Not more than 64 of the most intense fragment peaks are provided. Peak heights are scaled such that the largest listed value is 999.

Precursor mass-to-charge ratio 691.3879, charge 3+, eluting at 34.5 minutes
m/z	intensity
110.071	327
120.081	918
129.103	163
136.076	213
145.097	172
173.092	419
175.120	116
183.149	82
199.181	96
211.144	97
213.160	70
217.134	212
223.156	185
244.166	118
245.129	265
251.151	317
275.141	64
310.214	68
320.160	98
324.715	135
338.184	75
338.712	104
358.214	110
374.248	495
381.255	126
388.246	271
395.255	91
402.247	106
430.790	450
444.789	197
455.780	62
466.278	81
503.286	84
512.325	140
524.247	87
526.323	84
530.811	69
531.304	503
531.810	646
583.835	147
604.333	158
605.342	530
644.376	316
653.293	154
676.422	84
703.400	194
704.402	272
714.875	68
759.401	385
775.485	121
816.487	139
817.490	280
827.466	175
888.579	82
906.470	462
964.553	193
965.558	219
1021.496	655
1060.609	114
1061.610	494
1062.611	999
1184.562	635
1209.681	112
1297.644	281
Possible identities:
1. HLSKPLVLYDFDLENIR	90%
Modified residues: none; Calculated monoisotopic mass: 2071.1102 Da; Precursor mass error: +15.3 ppm; Bond coverage: 12 of 16; From protein: tRNA(Ile2) 2-agmatinylcytidine synthetase TiaS (tiaS, Q6LZK9); Residues whose order the peaks leave open: H1-L2, P5-L6, L13-E14, N15-I16
Ion assignments:
110.071,imm H
120.081,imm F
136.076,imm Y
175.120,y1
183.149,internal PL-CO
211.144,internal PL
213.160,internal LV
223.156,a2
251.151,b2
310.214,internal PLV
338.184,b3
338.712,b6²⁺
388.246,b7²⁺
402.247,y3
444.789,b8²⁺
466.278,b4
526.323,b9²⁺
583.835,b10²⁺
644.376,y5
676.422,b6
714.875,b12²⁺
759.401,y6
775.485,b7
906.470,y7
1021.496,y8
1184.562,y9
1297.644,y10

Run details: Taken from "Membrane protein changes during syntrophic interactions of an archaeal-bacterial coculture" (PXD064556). The study's record names Nitratidesulfovibrio vulgaris str. Hildenborough and Methanococcus maripaludis S2. Sample conditions: treatment: monoculture; material: whole cells; medium: CCMA medium, anaerobic, 37 °C; time: stationary phase. Enzyme: trypsin. These are HCD spectra acquired on Orbitrap Exploris 480.